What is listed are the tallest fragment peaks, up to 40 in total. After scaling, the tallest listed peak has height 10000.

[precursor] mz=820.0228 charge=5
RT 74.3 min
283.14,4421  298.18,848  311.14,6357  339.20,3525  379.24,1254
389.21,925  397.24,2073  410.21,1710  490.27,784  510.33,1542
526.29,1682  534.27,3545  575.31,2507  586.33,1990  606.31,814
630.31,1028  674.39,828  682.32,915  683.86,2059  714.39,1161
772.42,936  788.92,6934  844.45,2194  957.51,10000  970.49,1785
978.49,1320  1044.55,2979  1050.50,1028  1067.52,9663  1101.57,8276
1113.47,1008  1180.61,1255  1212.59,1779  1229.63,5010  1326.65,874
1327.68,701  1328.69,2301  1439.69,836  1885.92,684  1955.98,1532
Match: ATTENLLNLVDQEERSAAPEPIQPISVIPGSGGEKGNHK
Match probability: 0.60
Annotated peaks: y_11 1067.52 | y_11^2 534.27 | y_12 1180.61 | y_14^2 683.86 | y_16^2 788.92 | y_16^3 526.29 | y_21^3 714.39 | b_6 630.31 | b_18 1955.98 | b_18^2 978.49 | y_11-NH3 1050.50 | y_17-NH3^2 844.45 | PIS internal 298.18 | PIQ internal 339.20 | PISV internal 397.24 | PISVI internal 510.33

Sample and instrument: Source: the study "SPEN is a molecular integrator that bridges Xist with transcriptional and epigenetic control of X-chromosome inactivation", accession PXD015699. Organism of origin: Mus musculus. Sample conditions: material: nuclear extract; extract: GFP-trap immunoprecipitate. The proteins were cleaved with trypsin. Mass spectrometer Q Exactive HF-X, fragmentation HCD.